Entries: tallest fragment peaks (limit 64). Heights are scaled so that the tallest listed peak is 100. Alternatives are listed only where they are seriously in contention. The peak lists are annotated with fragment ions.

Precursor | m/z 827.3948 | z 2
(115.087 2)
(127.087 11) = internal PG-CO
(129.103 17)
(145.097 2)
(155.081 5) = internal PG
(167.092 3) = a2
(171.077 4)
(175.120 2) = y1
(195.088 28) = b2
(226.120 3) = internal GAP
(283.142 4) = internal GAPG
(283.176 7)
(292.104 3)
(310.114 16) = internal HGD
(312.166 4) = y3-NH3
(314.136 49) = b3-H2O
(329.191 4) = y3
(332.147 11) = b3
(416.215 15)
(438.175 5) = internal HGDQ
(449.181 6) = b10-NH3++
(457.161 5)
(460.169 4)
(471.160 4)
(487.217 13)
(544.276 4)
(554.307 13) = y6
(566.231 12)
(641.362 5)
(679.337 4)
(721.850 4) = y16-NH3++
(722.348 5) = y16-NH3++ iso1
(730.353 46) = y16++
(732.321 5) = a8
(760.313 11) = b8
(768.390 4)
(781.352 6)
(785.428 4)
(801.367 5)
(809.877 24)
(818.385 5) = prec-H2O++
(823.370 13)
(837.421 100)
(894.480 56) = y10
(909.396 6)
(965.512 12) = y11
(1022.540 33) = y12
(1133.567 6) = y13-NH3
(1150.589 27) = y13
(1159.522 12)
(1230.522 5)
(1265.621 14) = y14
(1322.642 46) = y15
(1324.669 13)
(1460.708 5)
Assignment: GHHGDQGAPGSVGPAGPR (very high)
Modified residues: none
Elemental formula: C68H104N26O23
Monoisotopic mass: 1652.7768 Da
Intensity explained: 59%
Backbone bonds with an ion: 10 of 17
Organism: Homo sapiens
Neutral mass: 1652.775 Da
Termini: one end was not made by the enzyme

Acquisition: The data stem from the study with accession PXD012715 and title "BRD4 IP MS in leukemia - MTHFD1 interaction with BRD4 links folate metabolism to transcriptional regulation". Taxonomy: Homo sapiens. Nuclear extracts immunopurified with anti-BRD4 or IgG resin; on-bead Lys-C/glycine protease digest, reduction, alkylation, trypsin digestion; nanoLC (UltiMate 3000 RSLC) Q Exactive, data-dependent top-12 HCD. The sample: material: nuclear extract of leukemia cells; treatment: IgG control pull-down; extract: BRD4 immunopurification, on-bead digest. The protease used was trypsin. Mass spectrometer Q Exactive, fragmentation HCD.